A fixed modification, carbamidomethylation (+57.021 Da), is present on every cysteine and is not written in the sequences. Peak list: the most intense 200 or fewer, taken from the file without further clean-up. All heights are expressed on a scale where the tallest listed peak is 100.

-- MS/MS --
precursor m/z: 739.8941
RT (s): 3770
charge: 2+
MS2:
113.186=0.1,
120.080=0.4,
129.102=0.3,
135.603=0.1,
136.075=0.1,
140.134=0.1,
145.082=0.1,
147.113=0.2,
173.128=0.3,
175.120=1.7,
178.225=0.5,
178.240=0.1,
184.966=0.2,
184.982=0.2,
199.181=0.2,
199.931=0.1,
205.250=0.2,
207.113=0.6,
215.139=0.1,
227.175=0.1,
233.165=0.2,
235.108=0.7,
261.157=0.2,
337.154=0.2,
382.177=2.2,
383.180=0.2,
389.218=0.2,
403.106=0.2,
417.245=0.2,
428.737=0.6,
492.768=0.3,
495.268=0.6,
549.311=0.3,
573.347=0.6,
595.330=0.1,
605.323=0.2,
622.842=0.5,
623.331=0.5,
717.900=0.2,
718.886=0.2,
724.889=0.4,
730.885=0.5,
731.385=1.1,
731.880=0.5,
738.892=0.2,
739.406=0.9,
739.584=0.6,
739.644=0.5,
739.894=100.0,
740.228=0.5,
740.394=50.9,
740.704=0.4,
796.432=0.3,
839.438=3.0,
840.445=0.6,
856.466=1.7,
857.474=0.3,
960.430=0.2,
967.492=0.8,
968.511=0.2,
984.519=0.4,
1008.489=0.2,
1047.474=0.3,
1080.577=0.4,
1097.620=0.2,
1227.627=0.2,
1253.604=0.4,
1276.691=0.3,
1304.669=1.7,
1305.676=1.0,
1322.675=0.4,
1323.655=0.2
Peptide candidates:
1. SFFLQPGERLER (confidence 99%)
PTMs: none | Calculated mass: 1477.7678 Da | Share of listed intensity explained: 94% | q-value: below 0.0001 | Organism: Mus musculus | Measured neutral mass: 1477.774 Da | Residues the ladder does not order: S1-F2, P6-E8, L10-E11
Peak annotations:
175.120  y1
417.245  y3
573.347  y4
856.466  y7
428.737  y7++
984.519  y8
492.768  y8++
1097.620  y9
549.311  y9++
622.842  y10++
235.108  b2
382.177  b3
495.268  b4
623.331  b5
1304.669  b11
839.438  y7-NH3
967.492  y8-NH3
1080.577  y9-NH3
207.113  a2
595.330  a5
730.885  p-H2O++
731.385  p-NH3++
739.894  p++
389.218  FLQ internal
120.080  Imm-F
383.180  b3 iso1
731.880  p-NH3++ iso1
740.394  p++ iso1
840.445  y7-NH3 iso1
857.474  y7 iso1
1305.676  b11 iso1

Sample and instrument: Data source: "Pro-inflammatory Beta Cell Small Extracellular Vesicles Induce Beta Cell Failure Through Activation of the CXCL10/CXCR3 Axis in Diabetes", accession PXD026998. Origin (species): Mus musculus. Sample conditions: strain: MIN6; material: small extracellular vesicles from beta cells; treatment: pro-inflammatory cytokines. Proteolysis was carried out with trypsin. MS/MS on Orbitrap Fusion Lumos, fragmentation by HCD.